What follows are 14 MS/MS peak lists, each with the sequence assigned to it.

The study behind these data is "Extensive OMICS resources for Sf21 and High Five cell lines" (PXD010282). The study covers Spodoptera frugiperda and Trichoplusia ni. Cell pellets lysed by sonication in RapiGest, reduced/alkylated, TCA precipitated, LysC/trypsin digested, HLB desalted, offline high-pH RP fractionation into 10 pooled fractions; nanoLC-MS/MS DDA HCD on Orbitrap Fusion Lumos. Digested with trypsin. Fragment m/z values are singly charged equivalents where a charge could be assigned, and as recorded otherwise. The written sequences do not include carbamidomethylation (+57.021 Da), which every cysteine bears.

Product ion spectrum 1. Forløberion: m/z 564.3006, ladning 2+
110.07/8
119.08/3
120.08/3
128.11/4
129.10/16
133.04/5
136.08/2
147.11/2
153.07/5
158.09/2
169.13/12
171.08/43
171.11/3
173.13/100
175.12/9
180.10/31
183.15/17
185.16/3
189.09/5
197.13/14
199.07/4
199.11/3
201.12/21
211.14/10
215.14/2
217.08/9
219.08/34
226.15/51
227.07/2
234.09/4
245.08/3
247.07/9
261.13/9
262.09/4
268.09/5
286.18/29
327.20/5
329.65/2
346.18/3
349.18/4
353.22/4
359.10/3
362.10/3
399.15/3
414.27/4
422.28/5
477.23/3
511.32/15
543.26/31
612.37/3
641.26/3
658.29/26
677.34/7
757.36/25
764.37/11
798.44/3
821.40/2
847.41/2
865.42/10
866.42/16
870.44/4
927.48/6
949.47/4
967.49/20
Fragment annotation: 171.11 = y2-H2O, 173.13 = a2, 201.12 = b2, 286.18 = y3, 327.20 = internal TPK, 414.27 = y4, 422.28 = internal PKPV, 511.32 = y5, 612.37 = y6, 798.44 = y8, 927.48 = y9
Potential peptides:
- SIEDATPKPVA [0.90]
Mass error: -0.3 ppm; Observed mass: 1126.587 Da; Specificity: one end was not made by the enzyme

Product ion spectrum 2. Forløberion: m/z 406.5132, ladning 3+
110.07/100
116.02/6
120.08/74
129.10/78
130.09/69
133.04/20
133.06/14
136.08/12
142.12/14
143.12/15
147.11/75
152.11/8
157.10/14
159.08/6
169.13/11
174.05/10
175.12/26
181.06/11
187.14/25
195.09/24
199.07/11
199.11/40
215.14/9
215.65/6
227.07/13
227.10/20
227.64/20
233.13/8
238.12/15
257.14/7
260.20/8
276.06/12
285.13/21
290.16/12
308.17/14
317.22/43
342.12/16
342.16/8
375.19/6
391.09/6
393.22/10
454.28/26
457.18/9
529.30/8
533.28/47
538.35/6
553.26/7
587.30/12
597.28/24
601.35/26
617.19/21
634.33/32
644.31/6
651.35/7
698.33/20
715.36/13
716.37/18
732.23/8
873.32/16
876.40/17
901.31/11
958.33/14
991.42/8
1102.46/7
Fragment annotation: 110.07 = immonium H, 120.08 = immonium F, 129.10 = y1-H2O, 130.09 = y1-NH3, 133.04 = immonium C(cam), 147.11 = y1, 195.09 = internal HG, 199.11 = a2, 227.10 = b2, 227.64 = y4++, 257.14 = internal FH-CO, 260.20 = y2, 276.06 = internal DC, 285.13 = internal FH, 308.17 = internal HGI, 317.22 = y3, 342.16 = internal FHG, 391.09 = internal DCD, 454.28 = y4, 457.18 = internal DFHG, 601.35 = y5, 617.19 = b5, 716.37 = y6, 873.32 = a7, 876.40 = y7, 901.31 = b7, 958.33 = b8, 991.42 = y8, 1102.46 = y9-H2O
Potential peptides:
- PEDCDFHGIK [0.99]
Mass error: -0.4 ppm; Observed mass: 1216.518 Da; Specificity: one end was not made by the enzyme

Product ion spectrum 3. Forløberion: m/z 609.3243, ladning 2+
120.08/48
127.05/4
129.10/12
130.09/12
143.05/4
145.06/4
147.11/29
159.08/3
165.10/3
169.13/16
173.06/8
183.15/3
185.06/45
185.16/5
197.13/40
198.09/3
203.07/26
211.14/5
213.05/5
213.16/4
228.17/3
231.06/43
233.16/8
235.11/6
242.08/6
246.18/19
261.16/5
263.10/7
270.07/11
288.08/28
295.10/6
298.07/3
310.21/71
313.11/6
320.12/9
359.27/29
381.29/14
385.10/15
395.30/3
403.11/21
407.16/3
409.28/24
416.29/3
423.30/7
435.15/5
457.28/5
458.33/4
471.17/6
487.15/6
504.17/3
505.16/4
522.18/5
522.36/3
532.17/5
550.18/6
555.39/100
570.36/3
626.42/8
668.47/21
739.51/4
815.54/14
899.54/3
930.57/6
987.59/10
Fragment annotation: 120.08 = immonium F, 129.10 = y1-H2O, 130.09 = y1-NH3, 145.06 = internal N[+0.9840]G-CO, 147.11 = y1, 169.13 = internal PV-CO, 173.06 = internal N[+0.9840]G, 183.15 = internal IP-CO, 185.16 = internal VL-CO, 197.13 = internal PV, 203.07 = a2, 211.14 = internal IP, 213.05 = b2-H2O, 213.16 = internal VL, 228.17 = y2-H2O, 231.06 = b2, 233.16 = internal FI-CO, 235.11 = internal DF-CO, 246.18 = y2, 261.16 = internal FI, 263.10 = internal DF, 270.07 = b3-H2O, 288.08 = b3, 310.21 = internal IPV, 320.12 = internal GDF, 359.27 = y3, 385.10 = b4-H2O, 403.11 = b4, 409.28 = internal PVLV, 423.30 = internal IPVL, 435.15 = internal N[+0.9840]GDF, 457.28 = internal FIPV, 458.33 = y4, 522.18 = a5, 532.17 = b5-H2O, 550.18 = b5, 555.39 = y5, 668.47 = y6, 815.54 = y7, 930.57 = y8, 987.59 = y9
Potential peptides:
- DN[+0.9840]GDFIPVLVK [0.98]
Mass error: +0.1 ppm; Observed mass: 1216.634 Da

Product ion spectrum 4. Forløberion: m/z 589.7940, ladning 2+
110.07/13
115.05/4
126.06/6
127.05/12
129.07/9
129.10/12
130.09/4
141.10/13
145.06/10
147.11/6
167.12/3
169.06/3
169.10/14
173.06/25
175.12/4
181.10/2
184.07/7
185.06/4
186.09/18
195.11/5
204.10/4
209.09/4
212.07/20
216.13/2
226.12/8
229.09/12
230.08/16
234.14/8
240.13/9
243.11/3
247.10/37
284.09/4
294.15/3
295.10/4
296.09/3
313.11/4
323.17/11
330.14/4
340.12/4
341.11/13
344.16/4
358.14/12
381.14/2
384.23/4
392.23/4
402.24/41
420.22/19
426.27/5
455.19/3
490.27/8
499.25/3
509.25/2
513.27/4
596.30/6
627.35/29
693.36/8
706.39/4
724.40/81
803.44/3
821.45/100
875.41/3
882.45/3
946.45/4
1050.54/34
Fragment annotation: 115.05 = internal GG, 129.10 = y1-H2O, 130.09 = y1-NH3, 141.10 = internal PA-CO, 145.06 = a2, 147.11 = y1, 167.12 = internal PP-CO, 169.10 = internal PA, 173.06 = b2, 186.09 = internal GQ, 195.11 = internal PP, 212.07 = b3-H2O, 216.13 = y2-H2O, 226.12 = internal QP, 230.08 = b3, 234.14 = y2, 243.11 = internal GGQ, 323.17 = internal QPP, 330.14 = a4, 340.12 = b4-H2O, 341.11 = b4-NH3, 358.14 = b4, 384.23 = y4-H2O, 402.24 = y4, 420.22 = internal QPPP, 455.19 = b5, 513.27 = y5-NH3, 627.35 = y6, 706.39 = y7-H2O, 724.40 = y7, 803.44 = y8-H2O, 821.45 = y8
Potential peptides:
- N[+0.9840]GGQPPPQPASK [0.98]
Mass error: +0.6 ppm; From protein: Protein Gawky isoform X1 (LOC118264424, A0A2H1WL85); Organism: Spodoptera frugiperda; Observed mass: 1177.573 Da

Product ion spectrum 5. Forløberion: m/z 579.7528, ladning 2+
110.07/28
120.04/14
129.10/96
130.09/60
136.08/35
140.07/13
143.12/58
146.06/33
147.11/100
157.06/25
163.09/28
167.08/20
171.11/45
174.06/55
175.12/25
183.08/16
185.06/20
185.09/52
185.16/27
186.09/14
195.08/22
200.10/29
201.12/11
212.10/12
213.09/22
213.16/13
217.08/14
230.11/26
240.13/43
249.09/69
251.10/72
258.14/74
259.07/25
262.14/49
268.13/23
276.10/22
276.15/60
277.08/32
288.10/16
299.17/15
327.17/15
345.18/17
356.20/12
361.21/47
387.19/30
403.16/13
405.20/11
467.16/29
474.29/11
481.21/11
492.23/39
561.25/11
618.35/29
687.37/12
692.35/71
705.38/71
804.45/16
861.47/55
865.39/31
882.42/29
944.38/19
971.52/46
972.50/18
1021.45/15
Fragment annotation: 129.10 = y1-H2O, 130.09 = y1-NH3, 147.11 = y1, 213.09 = b2-CH4SO, 249.09 = a2, 258.14 = y2-H2O, 259.07 = b2-H2O, 276.15 = y2, 277.08 = b2, 387.19 = y3-H2O, 403.16 = b3-CH4SO, 405.20 = y3, 467.16 = b3, 492.23 = y4, 561.25 = y5-H2O, 692.35 = y6, 865.39 = y7-NH3, 882.42 = y7
Potential peptides:
- M[+15.9949]EW[+3.9949]LSSEEK [0.90]
Mass error: -0.0 ppm; Observed mass: 1157.491 Da

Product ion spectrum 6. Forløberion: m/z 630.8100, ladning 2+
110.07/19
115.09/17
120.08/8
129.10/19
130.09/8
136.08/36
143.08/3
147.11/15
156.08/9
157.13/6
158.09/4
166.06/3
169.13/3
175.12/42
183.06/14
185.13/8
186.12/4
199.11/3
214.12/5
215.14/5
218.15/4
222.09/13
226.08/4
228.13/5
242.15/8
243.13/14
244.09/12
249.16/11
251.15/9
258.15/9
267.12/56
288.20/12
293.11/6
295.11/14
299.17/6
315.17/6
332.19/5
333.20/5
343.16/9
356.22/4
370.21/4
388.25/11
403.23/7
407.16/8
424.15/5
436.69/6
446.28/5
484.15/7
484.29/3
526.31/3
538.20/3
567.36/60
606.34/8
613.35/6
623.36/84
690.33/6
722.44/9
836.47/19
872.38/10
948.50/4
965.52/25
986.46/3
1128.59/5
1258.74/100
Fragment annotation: 110.07 = immonium H, 136.08 = immonium Y, 158.09 = y1-NH3, 175.12 = y1, 186.12 = internal NV-CO, 199.11 = internal PT, 214.12 = internal NV, 226.08 = internal EN-H2O, 244.09 = internal EN, 251.15 = internal HL, 267.12 = a2, 288.20 = y2, 293.11 = internal YE, 295.11 = b2, 343.16 = internal ENV, 407.16 = internal YEN, 424.15 = b3, 526.31 = y4, 538.20 = b4, 606.34 = y5-NH3, 623.36 = y5, 722.44 = y6, 836.47 = y7, 948.50 = y8-NH3, 965.52 = y8, 1128.59 = y9
Potential peptides:
- MYENVPTHLR with an M+1 precursor [0.90]
From protein: SFRICE_002225 (SFRICE_002225, A0A2H1V5I0); Organism: Spodoptera frugiperda; Observed mass: 1259.605 Da (M+1 peak)

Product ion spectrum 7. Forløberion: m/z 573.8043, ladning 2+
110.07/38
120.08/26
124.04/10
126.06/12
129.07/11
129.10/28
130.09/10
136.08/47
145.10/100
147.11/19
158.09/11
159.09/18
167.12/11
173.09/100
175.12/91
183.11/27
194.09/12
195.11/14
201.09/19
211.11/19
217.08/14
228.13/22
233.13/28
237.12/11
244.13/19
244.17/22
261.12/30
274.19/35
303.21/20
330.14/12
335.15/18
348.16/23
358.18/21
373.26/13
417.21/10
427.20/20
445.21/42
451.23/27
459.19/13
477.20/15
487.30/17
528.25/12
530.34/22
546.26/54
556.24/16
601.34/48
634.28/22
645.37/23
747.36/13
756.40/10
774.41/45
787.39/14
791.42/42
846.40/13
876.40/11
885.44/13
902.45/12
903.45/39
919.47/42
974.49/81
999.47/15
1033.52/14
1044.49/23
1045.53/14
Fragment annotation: 158.09 = y1-NH3, 159.09 = immonium W, 175.12 = y1, 211.11 = b2-NH3, 228.13 = b2, 274.19 = y2, 373.26 = y3, 487.30 = y4, 601.34 = y5, 791.42 = y6, 902.45 = y7-NH3, 919.47 = y7, 1033.52 = y8
Potential peptides:
- LNQW[+3.9949]NNVVR [0.90]
Mass error: -0.1 ppm; Observed mass: 1145.594 Da

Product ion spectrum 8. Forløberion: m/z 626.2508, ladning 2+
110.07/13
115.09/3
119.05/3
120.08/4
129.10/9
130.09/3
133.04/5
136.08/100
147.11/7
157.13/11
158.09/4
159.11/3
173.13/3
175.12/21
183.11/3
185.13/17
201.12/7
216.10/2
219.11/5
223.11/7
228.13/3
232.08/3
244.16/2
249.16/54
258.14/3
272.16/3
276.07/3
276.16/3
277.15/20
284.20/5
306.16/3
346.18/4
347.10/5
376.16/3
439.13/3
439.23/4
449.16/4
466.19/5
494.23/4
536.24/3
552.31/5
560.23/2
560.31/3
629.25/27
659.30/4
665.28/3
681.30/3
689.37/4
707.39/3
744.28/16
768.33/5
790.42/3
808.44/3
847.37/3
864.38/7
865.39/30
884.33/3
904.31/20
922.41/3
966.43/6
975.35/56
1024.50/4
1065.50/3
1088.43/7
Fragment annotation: 133.04 = immonium C(cam), 136.08 = immonium Y, 157.13 = internal LA-CO, 158.09 = y1-NH3, 175.12 = y1, 185.13 = internal LA, 232.08 = internal AC, 249.16 = a2, 276.07 = internal CD, 277.15 = b2, 306.16 = y2, 347.10 = internal ACD, 439.13 = internal CDY, 449.16 = y3-NH3, 466.19 = y3, 629.25 = y4, 744.28 = y5, 904.31 = y6, 975.35 = y7, 1088.43 = y8
Potential peptides:
- YLACDYCMR [0.99]
Mass error: -0.9 ppm; From protein: Protein-lysine N-trimethyltransferase SMYD5 (LOC118276354, A0A2H1VJK9); Organism: Spodoptera frugiperda; Observed mass: 1250.487 Da

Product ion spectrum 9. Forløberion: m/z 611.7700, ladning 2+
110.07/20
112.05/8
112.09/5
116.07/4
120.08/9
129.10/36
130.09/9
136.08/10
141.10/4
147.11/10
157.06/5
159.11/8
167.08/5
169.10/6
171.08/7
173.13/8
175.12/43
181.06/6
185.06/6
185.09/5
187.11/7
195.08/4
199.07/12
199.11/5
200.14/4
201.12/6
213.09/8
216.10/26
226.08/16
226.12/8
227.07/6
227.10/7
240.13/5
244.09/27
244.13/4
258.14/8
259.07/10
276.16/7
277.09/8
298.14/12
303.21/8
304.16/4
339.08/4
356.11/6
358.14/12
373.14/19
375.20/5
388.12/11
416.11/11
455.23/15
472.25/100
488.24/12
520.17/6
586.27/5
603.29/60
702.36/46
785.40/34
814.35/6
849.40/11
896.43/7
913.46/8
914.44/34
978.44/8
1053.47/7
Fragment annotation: 112.09 = immonium R-NH3, 141.10 = internal PA-CO, 169.10 = internal PA, 175.12 = y1, 216.10 = a2, 226.08 = b2-H2O, 227.07 = b2-NH3, 244.09 = b2, 259.07 = internal EM[+15.9949]-H2O, 277.09 = internal EM[+15.9949], 298.14 = internal PAE, 304.16 = y2, 356.11 = b3-NH3, 373.14 = b3, 375.20 = y3, 455.23 = y4-NH3, 472.25 = y4, 520.17 = b4, 586.27 = y5-NH3, 603.29 = y5, 702.36 = y6, 785.40 = y7-CH4SO, 849.40 = y7, 914.44 = y8-CH4SO, 978.44 = y8
Potential peptides:
- NEEM[+15.9949]VMPAER with an M+1 precursor [0.99]
Observed mass: 1221.525 Da (M+1 peak)

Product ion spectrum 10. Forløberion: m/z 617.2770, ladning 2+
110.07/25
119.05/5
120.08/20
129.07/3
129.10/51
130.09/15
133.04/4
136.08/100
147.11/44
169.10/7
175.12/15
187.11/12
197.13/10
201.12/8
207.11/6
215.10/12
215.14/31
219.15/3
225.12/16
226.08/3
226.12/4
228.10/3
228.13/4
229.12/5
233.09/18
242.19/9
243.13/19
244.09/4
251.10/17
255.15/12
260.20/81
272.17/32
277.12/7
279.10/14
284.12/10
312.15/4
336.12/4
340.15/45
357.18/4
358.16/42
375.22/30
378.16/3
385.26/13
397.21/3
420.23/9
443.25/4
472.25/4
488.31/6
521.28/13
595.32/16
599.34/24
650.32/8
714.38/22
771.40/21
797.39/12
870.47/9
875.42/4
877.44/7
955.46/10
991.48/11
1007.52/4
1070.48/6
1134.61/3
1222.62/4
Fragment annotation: 120.08 = immonium F, 129.10 = y1-H2O, 130.09 = y1-NH3, 133.04 = immonium C(cam), 136.08 = immonium Y, 147.11 = y1, 242.19 = y2-H2O, 251.10 = a2, 260.20 = y2, 279.10 = b2, 336.12 = b3, 378.16 = internal TFE, 420.23 = y3, 521.28 = y4, 650.32 = y5, 797.39 = y6, 955.46 = y8, 1070.48 = y9
Potential peptides:
- YN[+0.9840]GTFETCLK [0.99]
Mass error: +0.9 ppm; Observed mass: 1232.539 Da

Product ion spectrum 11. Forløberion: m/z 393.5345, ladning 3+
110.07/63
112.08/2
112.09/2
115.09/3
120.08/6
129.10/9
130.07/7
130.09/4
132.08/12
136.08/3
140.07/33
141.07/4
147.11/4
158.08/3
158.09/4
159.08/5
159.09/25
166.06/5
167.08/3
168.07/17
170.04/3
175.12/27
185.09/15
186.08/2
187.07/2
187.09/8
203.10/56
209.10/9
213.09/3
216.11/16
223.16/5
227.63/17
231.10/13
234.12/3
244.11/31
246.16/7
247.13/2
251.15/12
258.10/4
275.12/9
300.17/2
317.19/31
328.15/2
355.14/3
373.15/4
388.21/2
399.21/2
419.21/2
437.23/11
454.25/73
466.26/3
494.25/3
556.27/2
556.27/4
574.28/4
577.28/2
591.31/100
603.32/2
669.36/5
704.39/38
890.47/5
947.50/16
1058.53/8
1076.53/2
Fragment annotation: 110.07 = immonium H, 112.09 = immonium R-NH3, 158.09 = y1-NH3, 159.08 = internal EG-CO, 159.09 = immonium W, 175.12 = y1, 187.07 = internal EG, 203.10 = a2, 209.10 = internal HA, 213.09 = b2-H2O, 216.11 = internal GW-CO, 223.16 = internal LH-CO, 227.63 = y4++, 231.10 = b2, 244.11 = internal GW, 246.16 = y2, 247.13 = internal HH-CO, 251.15 = internal LH, 275.12 = internal HH, 300.17 = y3-NH3, 317.19 = y3, 355.14 = internal EGW-H2O, 373.15 = internal EGW, 388.21 = internal LHH, 437.23 = y4-NH3, 454.25 = y4, 494.25 = internal GWLH, 574.28 = y5-NH3, 591.31 = y5, 704.39 = y6, 890.47 = y7, 947.50 = y8, 1058.53 = y9-H2O, 1076.53 = y9
Potential peptides:
- TEGWLHHAAR with an M+1 precursor [0.99]
Observed mass: 1177.582 Da (M+1 peak)

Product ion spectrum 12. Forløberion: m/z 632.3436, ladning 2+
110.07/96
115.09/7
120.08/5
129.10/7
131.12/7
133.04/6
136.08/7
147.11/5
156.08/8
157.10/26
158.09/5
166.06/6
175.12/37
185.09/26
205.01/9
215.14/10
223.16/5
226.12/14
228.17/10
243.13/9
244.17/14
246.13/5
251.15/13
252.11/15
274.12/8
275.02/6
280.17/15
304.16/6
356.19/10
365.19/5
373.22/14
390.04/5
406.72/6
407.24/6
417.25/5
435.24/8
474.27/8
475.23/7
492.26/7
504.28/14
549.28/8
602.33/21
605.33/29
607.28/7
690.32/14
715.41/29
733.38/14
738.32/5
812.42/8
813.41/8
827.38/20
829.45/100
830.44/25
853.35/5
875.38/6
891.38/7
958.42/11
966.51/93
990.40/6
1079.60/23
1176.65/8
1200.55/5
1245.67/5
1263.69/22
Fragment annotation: 110.07 = immonium H, 157.10 = a2, 158.09 = y1-NH3, 175.12 = y1, 185.09 = b2, 223.16 = internal LH-CO, 251.15 = internal LH, 252.11 = internal HN, 280.17 = b3-H2O, 356.19 = y3-NH3, 365.19 = internal LHN, 373.22 = y3, 406.72 = y7-NH3++, 407.24 = a4, 435.24 = b4, 474.27 = y4, 549.28 = b5, 602.33 = y5, 715.41 = y6, 812.42 = y7-NH3, 829.45 = y7, 966.51 = y8, 1079.60 = y9, 1176.65 = y10, 1263.69 = p
Potential peptides:
- SPLHNIQTPTR [0.99]
Mass error: -0.4 ppm; Observed mass: 1262.673 Da; Specificity: one end was not made by the enzyme

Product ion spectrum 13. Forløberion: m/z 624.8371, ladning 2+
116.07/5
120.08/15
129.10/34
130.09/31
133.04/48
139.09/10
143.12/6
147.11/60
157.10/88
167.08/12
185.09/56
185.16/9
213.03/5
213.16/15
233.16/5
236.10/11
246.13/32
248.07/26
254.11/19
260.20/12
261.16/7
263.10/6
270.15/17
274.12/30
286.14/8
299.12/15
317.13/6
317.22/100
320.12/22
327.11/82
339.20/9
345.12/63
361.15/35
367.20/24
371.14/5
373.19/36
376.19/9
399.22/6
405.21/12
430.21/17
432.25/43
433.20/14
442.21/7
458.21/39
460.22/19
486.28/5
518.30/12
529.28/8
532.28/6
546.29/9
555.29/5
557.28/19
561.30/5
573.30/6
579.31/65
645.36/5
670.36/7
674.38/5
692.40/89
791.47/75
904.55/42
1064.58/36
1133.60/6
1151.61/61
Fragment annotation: 120.08 = immonium F, 129.10 = y1-H2O, 130.09 = y1-NH3, 133.04 = immonium C(cam), 147.11 = y1, 157.10 = a2, 167.08 = b2-H2O, 185.09 = b2, 185.16 = internal LV-CO, 213.16 = internal LV, 233.16 = internal LF-CO, 246.13 = internal CL-CO, 248.07 = internal SC, 260.20 = y2, 261.16 = internal LF, 263.10 = internal FD, 274.12 = internal CL, 286.14 = internal DGL, 317.13 = a3, 317.22 = y3, 320.12 = internal FDG, 327.11 = b3-H2O, 345.12 = b3, 361.15 = internal SCL, 373.19 = internal CLV, 376.19 = internal LFD, 430.21 = a4, 432.25 = y4, 458.21 = b4, 460.22 = internal SCLV, 486.28 = internal CLVL, 529.28 = a5, 557.28 = b5, 561.30 = y5-H2O, 579.31 = y5, 670.36 = b6, 674.38 = y6-H2O, 692.40 = y6, 791.47 = y7, 904.55 = y8, 1064.58 = y9, 1133.60 = y10-H2O, 1151.61 = y10
Potential peptides:
- PSCLVLFDGLK [0.99]
Mass error: +1.0 ppm; Observed mass: 1247.660 Da; Specificity: one end was not made by the enzyme

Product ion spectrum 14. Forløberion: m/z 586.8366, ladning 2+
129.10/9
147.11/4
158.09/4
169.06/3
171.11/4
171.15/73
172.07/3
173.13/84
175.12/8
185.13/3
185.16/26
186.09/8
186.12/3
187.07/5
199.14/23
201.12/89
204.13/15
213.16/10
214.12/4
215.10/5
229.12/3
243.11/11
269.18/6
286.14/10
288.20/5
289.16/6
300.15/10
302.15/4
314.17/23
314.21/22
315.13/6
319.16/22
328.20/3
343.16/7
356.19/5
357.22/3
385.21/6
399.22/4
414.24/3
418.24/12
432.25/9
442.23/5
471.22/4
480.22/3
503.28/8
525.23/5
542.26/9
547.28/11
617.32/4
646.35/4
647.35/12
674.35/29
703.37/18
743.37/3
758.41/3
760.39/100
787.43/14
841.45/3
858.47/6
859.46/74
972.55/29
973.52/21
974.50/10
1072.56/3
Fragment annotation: 158.09 = y1-NH3, 173.13 = a2, 175.12 = y1, 185.16 = internal VI-CO, 201.12 = b2, 213.16 = internal VI, 214.12 = internal VGG, 229.12 = internal VE, 286.14 = internal GVE, 302.15 = y3-NH3, 314.21 = b3, 343.16 = internal GGVE, 385.21 = internal GVEV, 418.24 = y4, 547.28 = y5, 646.35 = y6, 703.37 = y7, 743.37 = y8-NH3, 760.39 = y8, 841.45 = y9-H2O, 859.46 = y9, 972.55 = y10
Potential peptides:
- TVIVGGVEVSGR [0.99]
Mass error: +2.2 ppm; From protein: Proliferation-associated protein 2G4 (LOC118268095, A0A2H1WJA6); Organism: Spodoptera frugiperda; Observed mass: 1171.659 Da; Specificity: one end was not made by the enzyme